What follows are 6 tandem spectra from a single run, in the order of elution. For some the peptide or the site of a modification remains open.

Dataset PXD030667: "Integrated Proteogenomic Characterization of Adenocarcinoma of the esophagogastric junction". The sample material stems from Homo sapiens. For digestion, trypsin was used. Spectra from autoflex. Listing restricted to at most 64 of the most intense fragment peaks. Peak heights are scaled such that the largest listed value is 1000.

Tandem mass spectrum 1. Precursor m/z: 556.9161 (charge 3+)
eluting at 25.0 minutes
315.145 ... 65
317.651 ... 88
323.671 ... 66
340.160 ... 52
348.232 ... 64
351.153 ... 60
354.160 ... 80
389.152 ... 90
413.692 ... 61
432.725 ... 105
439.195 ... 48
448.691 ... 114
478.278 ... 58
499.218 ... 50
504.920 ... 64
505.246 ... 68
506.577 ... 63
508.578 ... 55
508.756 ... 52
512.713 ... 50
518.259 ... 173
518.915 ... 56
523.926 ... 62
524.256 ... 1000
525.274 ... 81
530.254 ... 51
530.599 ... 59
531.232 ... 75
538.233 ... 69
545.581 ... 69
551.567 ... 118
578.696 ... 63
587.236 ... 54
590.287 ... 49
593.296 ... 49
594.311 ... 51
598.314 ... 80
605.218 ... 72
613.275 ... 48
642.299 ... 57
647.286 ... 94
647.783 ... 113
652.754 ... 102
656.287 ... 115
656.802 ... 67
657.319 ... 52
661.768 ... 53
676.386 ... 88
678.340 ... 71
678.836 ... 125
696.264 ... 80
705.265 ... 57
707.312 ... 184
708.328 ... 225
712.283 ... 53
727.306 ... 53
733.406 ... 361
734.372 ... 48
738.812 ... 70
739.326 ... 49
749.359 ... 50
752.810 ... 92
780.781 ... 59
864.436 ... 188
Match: SQS[Phospho]REHMGESLSLK (65%); else S[Phospho]QSREHMGESLSLK (35%)
Taxon: Homo sapiens
Fragment assignments under the best match: 354.160 (b6-H3PO4²⁺) | 432.725 (y8²⁺) | 512.713 (b9-H3PO4²⁺) | 524.256 (precursor-H3PO4³⁺) | 605.218 (b10²⁺) | 652.754 (b11-H2O²⁺) | 656.287 (b12-H3PO4²⁺) | 661.768 (b11²⁺) | 676.386 (y6) | 678.340 (y12-H3PO4²⁺) | 696.264 (b12-H2O²⁺) | 707.312 (b6-H3PO4) | 733.406 (y7) | 752.810 (b13-H2O²⁺) | 864.436 (y8)

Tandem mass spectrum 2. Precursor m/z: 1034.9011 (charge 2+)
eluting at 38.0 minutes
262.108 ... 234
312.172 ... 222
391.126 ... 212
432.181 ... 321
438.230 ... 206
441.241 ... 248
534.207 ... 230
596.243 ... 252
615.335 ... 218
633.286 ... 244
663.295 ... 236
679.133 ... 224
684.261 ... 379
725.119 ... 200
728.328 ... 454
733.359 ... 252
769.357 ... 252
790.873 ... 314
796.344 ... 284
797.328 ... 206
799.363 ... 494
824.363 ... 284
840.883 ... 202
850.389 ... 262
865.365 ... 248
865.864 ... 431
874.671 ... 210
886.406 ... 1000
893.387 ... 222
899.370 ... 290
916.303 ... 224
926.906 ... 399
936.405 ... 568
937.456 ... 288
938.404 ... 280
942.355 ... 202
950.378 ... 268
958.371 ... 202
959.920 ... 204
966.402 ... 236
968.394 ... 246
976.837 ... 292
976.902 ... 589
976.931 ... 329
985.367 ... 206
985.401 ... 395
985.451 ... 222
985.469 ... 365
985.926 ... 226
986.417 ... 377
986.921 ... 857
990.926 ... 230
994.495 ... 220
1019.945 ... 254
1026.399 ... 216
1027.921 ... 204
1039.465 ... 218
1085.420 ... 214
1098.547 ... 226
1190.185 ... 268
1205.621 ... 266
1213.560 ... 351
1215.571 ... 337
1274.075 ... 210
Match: S[Phospho]SSM[Oxidation]S[Phospho]SIDLVSASDDVHR (25%); else S[Phospho]SSM[Oxidation]SS[Phospho]IDLVSASDDVHR (10%); else SSS[Phospho]M[Oxidation]S[Phospho]SIDLVSASDDVHR (10%); else SS[Phospho]SM[Oxidation]S[Phospho]SIDLVSASDDVHR (10%)
Fragment assignments under the best match: 312.172 (y2) | 391.126 (b4-H3PO4) | 679.133 (b6-CH4SO) | 725.119 (b6-H2O) | 728.328 (y6) | 799.363 (y7) | 886.406 (y8) | 899.370 (y16-NH3²⁺) | 985.469 (y9) | 985.926 (precursor-H3PO4²⁺) | 1026.399 (precursor-NH3²⁺) | 1085.420 (b10-H3PO4) | 1098.547 (y10) | 1213.560 (y11)

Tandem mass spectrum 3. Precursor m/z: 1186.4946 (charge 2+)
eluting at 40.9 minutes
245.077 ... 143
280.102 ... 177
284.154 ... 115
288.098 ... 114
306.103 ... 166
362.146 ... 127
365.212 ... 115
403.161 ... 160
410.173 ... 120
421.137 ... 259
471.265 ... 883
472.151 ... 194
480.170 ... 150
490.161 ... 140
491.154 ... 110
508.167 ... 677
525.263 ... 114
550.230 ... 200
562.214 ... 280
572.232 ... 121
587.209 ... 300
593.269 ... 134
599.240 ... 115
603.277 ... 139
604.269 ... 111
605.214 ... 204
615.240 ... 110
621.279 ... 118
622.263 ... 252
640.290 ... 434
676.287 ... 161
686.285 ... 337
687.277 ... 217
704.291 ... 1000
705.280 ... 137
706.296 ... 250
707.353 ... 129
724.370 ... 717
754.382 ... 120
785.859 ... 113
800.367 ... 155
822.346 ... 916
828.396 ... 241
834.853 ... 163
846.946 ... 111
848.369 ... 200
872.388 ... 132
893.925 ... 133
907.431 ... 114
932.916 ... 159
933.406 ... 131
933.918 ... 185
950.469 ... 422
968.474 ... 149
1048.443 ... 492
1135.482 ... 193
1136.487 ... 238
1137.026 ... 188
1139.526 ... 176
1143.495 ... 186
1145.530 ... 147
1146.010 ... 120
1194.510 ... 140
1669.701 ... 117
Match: SAM[Oxidation]DSPVPASM[Oxidation]FAPEPSS[Phospho]PGAAR (80%); else SAM[Oxidation]DSPVPASM[Oxidation]FAPEPS[Phospho]SPGAAR (5%)
Taxon: Homo sapiens
Fragment assignments under the best match: 288.098 (b3-H2O) | 403.161 (int(PASM[Oxidation])) | 421.137 (b4) | 471.265 (y5) | 480.170 (a5) | 490.161 (b5-H2O) | 508.167 (b5) | 550.230 (int(PASM[Oxidation]F)) | 587.209 (b6-H2O) | 605.214 (b6) | 640.290 (b7-CH4SO) | 686.285 (b7-H2O) | 704.291 (b7) | 724.370 (y8-H3PO4) | 785.859 (y16-H3PO4²⁺) | 822.346 (y8) | 834.853 (y16²⁺) | 872.388 (b9) | 932.916 (y18²⁺) | 950.469 (y10-H3PO4) | 1048.443 (y10)

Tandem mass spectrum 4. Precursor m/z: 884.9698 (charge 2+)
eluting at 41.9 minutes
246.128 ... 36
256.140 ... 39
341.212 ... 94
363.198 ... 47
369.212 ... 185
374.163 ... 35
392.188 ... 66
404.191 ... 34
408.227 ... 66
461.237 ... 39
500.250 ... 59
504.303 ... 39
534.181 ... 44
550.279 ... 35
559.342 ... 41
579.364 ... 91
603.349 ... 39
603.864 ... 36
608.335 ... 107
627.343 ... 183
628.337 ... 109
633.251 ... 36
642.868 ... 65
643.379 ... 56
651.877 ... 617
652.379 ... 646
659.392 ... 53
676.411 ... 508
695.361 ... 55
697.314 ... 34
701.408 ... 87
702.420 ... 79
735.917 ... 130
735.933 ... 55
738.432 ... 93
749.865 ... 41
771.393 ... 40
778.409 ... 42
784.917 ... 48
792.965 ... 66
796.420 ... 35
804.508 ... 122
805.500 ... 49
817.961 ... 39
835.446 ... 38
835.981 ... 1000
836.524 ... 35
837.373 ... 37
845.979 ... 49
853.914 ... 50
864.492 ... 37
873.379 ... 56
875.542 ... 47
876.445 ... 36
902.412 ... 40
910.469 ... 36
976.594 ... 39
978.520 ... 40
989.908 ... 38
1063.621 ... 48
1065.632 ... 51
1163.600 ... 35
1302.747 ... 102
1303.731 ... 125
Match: SLS[Phospho]VPAASTAKPPPLPR (95%)
PTMs: phosphorylation on S3; Theoretical neutral mass: 1767.9284 Da; Error: -1.9 ppm; Backbone bonds with an ion: 10 of 16; Taxon: Homo sapiens; Residues whose order the peaks leave open: S1-L2, P13-R17
Fragment assignments: 369.212 (b4-H3PO4) | 579.364 (y5) | 603.349 (y12²⁺) | 608.335 (b7-H3PO4) | 642.868 (y13-H2O²⁺) | 651.877 (y13²⁺) | 652.379 (y13²⁺ M+1) | 659.392 (y6-NH3) | 676.411 (y6) | 695.361 (b8-H3PO4) | 701.408 (y14²⁺) | 735.933 (y15-H3PO4²⁺) | 784.917 (y15²⁺) | 796.420 (b9-H3PO4) | 804.508 (y7) | 835.981 (precursor-H3PO4²⁺) | 875.542 (y8) | 876.445 (precursor-NH3²⁺) | 976.594 (y9) | 1063.621 (y10) | 1302.747 (y13)

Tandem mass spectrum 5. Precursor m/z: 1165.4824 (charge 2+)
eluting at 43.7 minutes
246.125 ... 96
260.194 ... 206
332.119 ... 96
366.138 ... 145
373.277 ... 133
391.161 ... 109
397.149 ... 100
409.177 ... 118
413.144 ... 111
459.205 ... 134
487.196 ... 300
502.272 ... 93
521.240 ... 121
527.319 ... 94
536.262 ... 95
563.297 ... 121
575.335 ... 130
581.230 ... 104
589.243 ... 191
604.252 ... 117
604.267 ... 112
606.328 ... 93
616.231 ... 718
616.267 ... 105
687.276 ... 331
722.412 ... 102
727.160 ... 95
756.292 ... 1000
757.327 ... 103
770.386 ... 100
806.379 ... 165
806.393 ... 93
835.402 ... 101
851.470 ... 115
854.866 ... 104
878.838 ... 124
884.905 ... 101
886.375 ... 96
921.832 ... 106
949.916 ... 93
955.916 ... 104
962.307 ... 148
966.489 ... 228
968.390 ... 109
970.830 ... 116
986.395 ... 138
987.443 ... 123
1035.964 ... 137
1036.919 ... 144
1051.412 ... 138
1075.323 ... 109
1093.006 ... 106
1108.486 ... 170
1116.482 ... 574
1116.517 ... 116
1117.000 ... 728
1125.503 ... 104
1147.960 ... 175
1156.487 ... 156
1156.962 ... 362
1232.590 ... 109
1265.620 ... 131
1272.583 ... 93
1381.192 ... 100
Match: YGEHEAS[Phospho]PDNGQNEFSDIIK (98%)
PTMs: phosphorylation on S7; Theoretical neutral mass: 2328.9536 Da; Error: -1.4 ppm; Backbone bonds with an ion: 8 of 19; Taxon: Homo sapiens; Residues whose order the peaks leave open: Y1-H4, S7-E14, I19-K20
Fragment assignments: 260.194 (y2) | 332.119 (b3-H2O) | 373.277 (y3) | 391.161 (int(NEF)) | 487.196 (b4) | 575.335 (y5) | 616.231 (b5) | 687.276 (b6) | 722.412 (y6) | 756.292 (b7-H3PO4) | 921.832 (b16²⁺) | 968.390 (b9-H3PO4) | 970.830 (b17-NH3²⁺) | 1116.482 (precursor-H3PO4²⁺) | 1156.487 (precursor-H2O²⁺) | 1156.962 (precursor-NH3²⁺)

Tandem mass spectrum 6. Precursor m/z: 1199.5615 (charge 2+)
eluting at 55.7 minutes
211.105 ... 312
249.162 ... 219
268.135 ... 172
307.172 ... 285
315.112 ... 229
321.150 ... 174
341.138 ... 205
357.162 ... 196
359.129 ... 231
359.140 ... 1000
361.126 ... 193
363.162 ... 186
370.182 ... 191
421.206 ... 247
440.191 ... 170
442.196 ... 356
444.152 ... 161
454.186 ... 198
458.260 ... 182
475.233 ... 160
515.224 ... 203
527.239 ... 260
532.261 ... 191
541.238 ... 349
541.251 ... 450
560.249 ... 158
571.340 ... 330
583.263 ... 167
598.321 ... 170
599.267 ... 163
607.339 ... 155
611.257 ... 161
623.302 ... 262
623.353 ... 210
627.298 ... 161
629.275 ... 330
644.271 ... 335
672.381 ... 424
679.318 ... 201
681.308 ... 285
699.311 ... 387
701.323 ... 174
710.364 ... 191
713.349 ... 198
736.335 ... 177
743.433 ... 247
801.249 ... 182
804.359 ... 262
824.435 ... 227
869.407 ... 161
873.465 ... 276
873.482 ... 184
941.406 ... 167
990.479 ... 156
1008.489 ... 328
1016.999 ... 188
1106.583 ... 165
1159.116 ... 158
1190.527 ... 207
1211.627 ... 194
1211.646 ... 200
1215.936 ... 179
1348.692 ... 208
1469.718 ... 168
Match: GEVPC[Carbamidomethyl]TVTSASPLEEATLS[Phospho]ELK (90%)
PTMs: carbamidomethylation on C5 and phosphorylation on S19; Theoretical neutral mass: 2397.1022 Da; Error: +2.6 ppm; Backbone bonds with an ion: 1 of 21; Taxon: Homo sapiens; Residues whose order the peaks leave open: G1-T6, V7-K22
Fragment assignments: 458.260 (y4-H3PO4) | 571.340 (y5-H3PO4) | 644.271 (b6) | 672.381 (y6-H3PO4) | 743.433 (y7-H3PO4) | 869.407 (y16-NH3²⁺) | 1211.646 (y11-H3PO4)